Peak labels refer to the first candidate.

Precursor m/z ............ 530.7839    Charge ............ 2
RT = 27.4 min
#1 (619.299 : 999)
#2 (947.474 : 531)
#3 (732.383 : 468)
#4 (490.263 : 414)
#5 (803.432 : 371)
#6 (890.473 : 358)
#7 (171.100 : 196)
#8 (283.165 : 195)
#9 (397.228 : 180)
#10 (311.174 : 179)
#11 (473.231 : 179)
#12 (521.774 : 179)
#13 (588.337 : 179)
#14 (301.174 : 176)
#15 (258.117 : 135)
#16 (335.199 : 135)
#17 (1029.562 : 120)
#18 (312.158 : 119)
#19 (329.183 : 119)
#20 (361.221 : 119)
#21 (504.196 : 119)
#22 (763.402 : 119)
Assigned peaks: 361.221 is y3, 490.263 is y4, 619.299 is y5, 732.383 is y6, 803.432 is y7, 890.473 is y8, 947.474 is y9, 329.183 is b4, 473.231 is y4-NH3, 311.174 is b4-H2O, 521.774 is p-H2O(2+)
Sequence: LGSAIEEVSR [0.99]
Mods: none
Molecular formula: C44H77N13O17
Theoretical neutral mass: 1059.5560 Da
Mass error: -2.6 ppm
Explained intensity: 70%
Backbone bonds with an ion: 7 of 9
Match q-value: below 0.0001
Protein: C-type lectin domain family 4 member G (Clec4g, Q8BNX1)
Species: Mus musculus
Precursor neutral mass: 1059.553 Da

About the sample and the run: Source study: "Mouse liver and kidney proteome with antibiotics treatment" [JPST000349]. The sample was obtained from Mus musculus. The study asks how dysbiosis (altered gut flora, for example after antibiotic treatment) changes protein levels in mouse liver and kidney, focusing on drug-metabolizing enzymes and transporters relevant to pharmacokinetics. Sample details: material: liver. Proteolysis was carried out with trypsin. For these measurements the instrument was TripleTOF 5600.